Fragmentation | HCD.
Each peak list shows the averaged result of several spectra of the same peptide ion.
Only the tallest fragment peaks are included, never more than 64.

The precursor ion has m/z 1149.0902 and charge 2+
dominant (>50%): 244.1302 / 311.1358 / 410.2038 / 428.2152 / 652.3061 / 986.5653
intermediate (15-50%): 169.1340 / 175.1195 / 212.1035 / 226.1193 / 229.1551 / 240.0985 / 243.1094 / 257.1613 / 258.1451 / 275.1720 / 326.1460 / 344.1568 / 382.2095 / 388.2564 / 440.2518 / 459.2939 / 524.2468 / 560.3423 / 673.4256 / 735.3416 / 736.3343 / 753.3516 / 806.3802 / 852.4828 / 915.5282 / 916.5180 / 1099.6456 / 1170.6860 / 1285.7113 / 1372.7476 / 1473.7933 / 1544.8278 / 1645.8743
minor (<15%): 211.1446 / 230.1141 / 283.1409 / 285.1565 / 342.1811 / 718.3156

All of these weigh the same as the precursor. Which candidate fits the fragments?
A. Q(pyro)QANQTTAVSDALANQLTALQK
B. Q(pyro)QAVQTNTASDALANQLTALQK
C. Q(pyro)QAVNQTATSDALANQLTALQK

The answer is C, Q(pyro)QAVNQTATSDALANQLTALQK. Matches among the b and y ions: 13 for A, 16 for B and 20 for C.

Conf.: 99%
Assigned peaks: 212.10 = a_2; 230.11 = internal-QT; 240.10 = b_2; 243.11 = internal-NQ; 257.16 = y_2-H2O; 258.15 = y_2-NH3; 275.17 = y_2; 283.14 = a_3; 285.16 = internal-AVN; 311.14 = b_3; 326.15 = internal-NQT-H2O; 342.18 = internal-VNQ; 344.16 = internal-NQT; 382.21 = a_4; 388.26 = y_3; 410.20 = b_4; 459.29 = y_4; 524.25 = b_5; 560.34 = y_5; 652.31 = b_6; 673.43 = y_6; 735.34 = b_7-H2O; 736.33 = b_7-NH3; 753.35 = b_7; 806.38 = b_8-H2O; 915.53 = y_8; 916.52 = y_8 isotope; 986.57 = y_9; 1099.65 = y_10; 1170.69 = y_11; 1285.71 = y_12; 1372.75 = y_13; 1473.79 = y_14; 1544.83 = y_15; 1645.87 = y_16